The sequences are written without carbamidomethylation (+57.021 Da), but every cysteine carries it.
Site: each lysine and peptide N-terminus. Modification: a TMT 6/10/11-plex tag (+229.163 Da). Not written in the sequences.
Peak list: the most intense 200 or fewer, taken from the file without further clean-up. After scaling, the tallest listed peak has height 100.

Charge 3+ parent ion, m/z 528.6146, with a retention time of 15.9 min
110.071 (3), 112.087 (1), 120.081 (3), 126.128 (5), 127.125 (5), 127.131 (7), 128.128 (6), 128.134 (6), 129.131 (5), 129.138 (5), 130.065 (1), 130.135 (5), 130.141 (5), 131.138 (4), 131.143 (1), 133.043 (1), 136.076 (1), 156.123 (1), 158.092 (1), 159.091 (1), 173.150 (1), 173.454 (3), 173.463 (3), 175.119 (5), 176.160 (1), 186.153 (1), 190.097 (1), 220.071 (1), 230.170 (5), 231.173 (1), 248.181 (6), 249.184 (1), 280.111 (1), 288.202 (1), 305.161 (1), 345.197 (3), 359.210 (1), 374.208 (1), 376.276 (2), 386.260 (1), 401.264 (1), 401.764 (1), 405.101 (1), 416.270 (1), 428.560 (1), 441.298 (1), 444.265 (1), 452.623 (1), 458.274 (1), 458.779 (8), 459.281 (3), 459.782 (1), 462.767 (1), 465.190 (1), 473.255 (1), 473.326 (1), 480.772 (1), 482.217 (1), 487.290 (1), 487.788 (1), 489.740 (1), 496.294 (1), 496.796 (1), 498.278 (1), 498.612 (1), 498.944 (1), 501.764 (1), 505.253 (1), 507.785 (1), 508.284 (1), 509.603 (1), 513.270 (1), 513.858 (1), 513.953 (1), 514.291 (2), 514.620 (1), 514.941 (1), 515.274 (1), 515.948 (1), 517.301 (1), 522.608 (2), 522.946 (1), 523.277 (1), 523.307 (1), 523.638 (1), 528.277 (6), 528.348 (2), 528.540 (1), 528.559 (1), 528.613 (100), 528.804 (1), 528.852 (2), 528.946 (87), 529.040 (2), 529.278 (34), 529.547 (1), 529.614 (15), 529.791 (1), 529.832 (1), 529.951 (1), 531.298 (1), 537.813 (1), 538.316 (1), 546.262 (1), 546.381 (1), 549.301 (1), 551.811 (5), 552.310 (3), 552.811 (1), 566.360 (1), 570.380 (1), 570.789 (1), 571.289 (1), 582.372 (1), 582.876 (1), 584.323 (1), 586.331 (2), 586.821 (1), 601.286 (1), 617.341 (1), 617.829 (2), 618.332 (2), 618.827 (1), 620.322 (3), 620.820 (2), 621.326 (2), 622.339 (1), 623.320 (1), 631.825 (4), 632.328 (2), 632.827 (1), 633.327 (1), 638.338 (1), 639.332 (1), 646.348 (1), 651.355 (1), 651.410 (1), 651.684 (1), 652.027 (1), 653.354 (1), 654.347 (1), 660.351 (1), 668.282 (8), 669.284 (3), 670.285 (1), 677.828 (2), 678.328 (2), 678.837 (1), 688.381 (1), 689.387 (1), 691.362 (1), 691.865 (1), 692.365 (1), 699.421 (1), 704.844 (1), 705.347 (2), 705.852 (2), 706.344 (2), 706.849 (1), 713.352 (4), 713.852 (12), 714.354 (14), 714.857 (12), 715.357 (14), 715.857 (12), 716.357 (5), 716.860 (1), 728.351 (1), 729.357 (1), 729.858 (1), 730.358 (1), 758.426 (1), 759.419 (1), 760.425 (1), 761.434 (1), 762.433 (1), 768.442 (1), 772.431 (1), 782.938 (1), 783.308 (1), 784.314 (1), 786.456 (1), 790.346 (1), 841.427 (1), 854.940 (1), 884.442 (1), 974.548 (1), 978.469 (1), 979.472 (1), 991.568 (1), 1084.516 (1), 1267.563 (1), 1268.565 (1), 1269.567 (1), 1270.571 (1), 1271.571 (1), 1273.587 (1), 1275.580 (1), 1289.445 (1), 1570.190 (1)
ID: DVKN[Deamidated]GECFR (confidence 0.99)
Error: +2.6 ppm | Intensity explained: 65% | Backbone bonds with an ion: 8 of 8 | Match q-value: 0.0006 | Observed mass: 1582.822 Da | Residues whose order the peaks leave open: none
Identified fragments: 528.613 -> prec^3; 528.946 -> prec^3 isotope; 529.278 -> prec^3 2nd isotope; 529.614 -> prec^3 3rd isotope; 668.282 -> y(5); 458.779 -> b(4)^2; 127.131 -> tag reporter; 128.128 -> tag reporter; 128.134 -> tag reporter; 129.138 -> tag reporter; 127.125 -> tag reporter; 230.170 -> cleaved tag; 130.135 -> tag reporter; 130.141 -> tag reporter; 551.811 -> b(6)^2; 129.131 -> tag reporter; 175.119 -> y(1); 126.128 -> tag reporter; 631.825 -> b(7)^2; 131.138 -> tag reporter; 552.310 -> b(6)^2 isotope; 459.281 -> b(4)^2 isotope; 620.322 -> y(8)^2; 120.081 -> imm(F); 669.284 -> y(5) isotope; 345.197 -> b(1); 632.328 -> b(7)^2 isotope; 621.326 -> y(8)^2 2nd isotope; 522.608 -> prec-H2O^3; 620.820 -> y(8)^2 isotope; 482.217 -> y(3); 522.946 -> prec-H2O^3 isotope; 632.827 -> b(7)^2 2nd isotope; 487.290 -> b(5)^2; 158.092 -> y(1)-NH3; 523.277 -> prec-H2O^3 2nd isotope; 305.161 -> y(2)-NH3; 552.811 -> b(6)^2 2nd isotope; 670.285 -> y(5) 2nd isotope; 133.043 -> imm(C(cam)); 487.788 -> b(5)^2 isotope; 459.782 -> b(4)^2 2nd isotope; 465.190 -> y(3)-NH3; 401.264 -> b(3)^2; 416.270 -> a(2); 112.087 -> imm(R-NH3); 571.289 -> y(7)^2 isotope; 783.308 -> y(6); 444.265 -> b(2); 231.173 -> cleaved tag isotope; 633.327 -> b(7)^2 3rd isotope; 570.789 -> y(7)^2; 131.143 -> tag reporter; 401.764 -> b(3)^2 isotope; 784.314 -> y(6) isotope

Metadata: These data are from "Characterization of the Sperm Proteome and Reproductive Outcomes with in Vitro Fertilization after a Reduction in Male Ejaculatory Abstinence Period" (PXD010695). The sample comes from Homo sapiens. Experimental condition: material: sperm from semen; clinical group: normal. Enzyme: trypsin. The peptide ions were fragmented by HCD; the mass spectrometer was Orbitrap Fusion.